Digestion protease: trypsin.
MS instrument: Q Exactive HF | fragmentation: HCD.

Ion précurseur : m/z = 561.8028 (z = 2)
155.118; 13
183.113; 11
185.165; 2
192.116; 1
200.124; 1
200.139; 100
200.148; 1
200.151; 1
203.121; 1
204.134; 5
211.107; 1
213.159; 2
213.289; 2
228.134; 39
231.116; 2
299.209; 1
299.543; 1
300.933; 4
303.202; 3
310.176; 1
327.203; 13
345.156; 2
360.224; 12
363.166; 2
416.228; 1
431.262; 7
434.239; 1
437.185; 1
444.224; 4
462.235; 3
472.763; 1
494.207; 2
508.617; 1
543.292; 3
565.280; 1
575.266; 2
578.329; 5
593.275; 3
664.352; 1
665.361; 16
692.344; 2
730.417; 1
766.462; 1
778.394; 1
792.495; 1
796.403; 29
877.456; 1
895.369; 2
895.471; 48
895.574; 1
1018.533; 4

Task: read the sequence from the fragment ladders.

Charge 2+ and m/z 561.8028 put the neutral mass of the precursor at 1121.591 Da.

Series: y; read from: C-terminus; start: water plus a proton (19.018):
y2 204.134: +185.116 = a gap that could be G + K
y3 303.202: +99.068 = V
y4 360.224: +57.022 = G
y5 431.262: +71.038 = A
y6 578.329: +147.067 = F
y7 665.361: +87.032 = S
y8 796.403: +131.042 = M
y9 895.471: +99.068 = V
MH+ - last y ion: 227.13 = a gap that could be A + R, or L/I + N, or Q + V

b series | from N-terminus | start H+ (1.007):
b2 228.134: +227.127 = a gap that could be A + R, or L/I + N, or Q + V
b3 327.203: +99.069 = V
b 692.344: +365.141 = an unresolved gap

So far the sequence reads [227.127]VMSFAGV[185.116], with masses in place of the unread parts.

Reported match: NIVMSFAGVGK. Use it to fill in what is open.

Gap 227.127 -> NI (227.127)
Gap 185.116 -> GK (185.116)
The whole peptide comes to 1121.590 Da, against 1121.591 measured.

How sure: very strong, 99%
Identified fragments:
200.139: a2
895.471: y9
228.134: b2
796.403: y8
665.361: y7
327.203: b3
360.224: y4
431.262: y5
204.134: y2
578.329: y6
303.202: y3
363.166: int. SFAG
231.116: int. VM
692.344: b6
185.165: int. IV-CO
213.159: int. IV
664.352: a6
203.121: int. VM-CO
310.176: b3-NH3
778.394: y8-H2O
211.107: b2-NH3
877.456: y9-H2O
299.209: a3
437.185: int. MSFA